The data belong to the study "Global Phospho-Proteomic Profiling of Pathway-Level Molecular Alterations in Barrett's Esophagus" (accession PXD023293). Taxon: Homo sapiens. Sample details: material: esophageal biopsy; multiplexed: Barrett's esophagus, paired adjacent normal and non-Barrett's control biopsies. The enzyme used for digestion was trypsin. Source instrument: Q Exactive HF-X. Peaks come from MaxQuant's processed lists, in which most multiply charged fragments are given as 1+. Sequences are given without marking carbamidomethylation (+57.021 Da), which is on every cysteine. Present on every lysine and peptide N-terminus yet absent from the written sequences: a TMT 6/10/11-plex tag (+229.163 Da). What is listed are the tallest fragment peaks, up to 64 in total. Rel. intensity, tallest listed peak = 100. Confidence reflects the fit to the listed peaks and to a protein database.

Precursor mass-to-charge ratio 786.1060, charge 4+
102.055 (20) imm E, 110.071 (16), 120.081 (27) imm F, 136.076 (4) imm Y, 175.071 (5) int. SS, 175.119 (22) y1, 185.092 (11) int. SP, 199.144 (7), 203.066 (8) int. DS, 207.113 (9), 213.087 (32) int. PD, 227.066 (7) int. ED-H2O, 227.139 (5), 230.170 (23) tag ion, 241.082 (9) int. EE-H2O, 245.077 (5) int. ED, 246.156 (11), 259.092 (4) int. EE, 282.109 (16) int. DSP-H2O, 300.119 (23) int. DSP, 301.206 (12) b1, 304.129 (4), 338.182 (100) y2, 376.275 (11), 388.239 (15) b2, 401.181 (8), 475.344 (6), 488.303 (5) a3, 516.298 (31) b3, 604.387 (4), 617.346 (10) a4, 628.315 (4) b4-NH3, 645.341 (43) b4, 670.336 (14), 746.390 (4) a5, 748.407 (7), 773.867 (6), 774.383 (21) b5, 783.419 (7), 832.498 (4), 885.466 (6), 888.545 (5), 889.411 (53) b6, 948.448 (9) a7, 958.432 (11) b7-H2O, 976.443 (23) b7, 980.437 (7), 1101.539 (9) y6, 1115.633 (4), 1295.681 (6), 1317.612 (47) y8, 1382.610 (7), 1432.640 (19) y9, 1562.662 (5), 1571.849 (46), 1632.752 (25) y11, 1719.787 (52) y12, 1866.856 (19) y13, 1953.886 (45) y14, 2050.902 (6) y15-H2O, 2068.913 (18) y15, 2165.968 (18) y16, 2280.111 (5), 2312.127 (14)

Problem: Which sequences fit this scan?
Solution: ASQEEDSPDSFSSLDSEMCKDYR - 99%

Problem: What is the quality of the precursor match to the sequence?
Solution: Theory gives m/z 786.1062; the error is then -0.2 ppm.